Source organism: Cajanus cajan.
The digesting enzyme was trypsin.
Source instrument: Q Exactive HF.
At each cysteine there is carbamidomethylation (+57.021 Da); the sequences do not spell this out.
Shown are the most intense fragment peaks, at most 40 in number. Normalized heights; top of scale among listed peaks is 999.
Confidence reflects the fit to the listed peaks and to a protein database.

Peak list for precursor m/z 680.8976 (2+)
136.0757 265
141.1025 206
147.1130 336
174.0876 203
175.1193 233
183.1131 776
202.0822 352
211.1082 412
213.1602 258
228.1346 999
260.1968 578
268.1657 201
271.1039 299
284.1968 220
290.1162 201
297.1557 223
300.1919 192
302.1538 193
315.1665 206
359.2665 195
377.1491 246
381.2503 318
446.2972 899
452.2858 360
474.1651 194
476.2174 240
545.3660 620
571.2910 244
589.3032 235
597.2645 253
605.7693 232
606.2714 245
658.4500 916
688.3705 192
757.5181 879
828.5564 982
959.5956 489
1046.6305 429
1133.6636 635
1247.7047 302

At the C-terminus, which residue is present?
Residue: lysine (K).

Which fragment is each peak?
147.11  y1
174.09  internal-NS-CO
202.08  internal-NS
211.11  b2-NH3
213.16  internal-VL
228.13  b2
260.20  y2
284.20  internal-AVL
290.12  internal-SMA
297.16  b3-H2O
300.19  internal-LVS
302.15  internal-MAV
315.17  b3
359.27  y3
377.15  internal-SSMA
446.30  y4
545.37  y5
658.45  y6
757.52  y7
828.56  y8
959.60  y9
1046.63  y10
1133.66  y11
1247.70  y12

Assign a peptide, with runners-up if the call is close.
INSSMAVLVSVLK
Certainty: 99%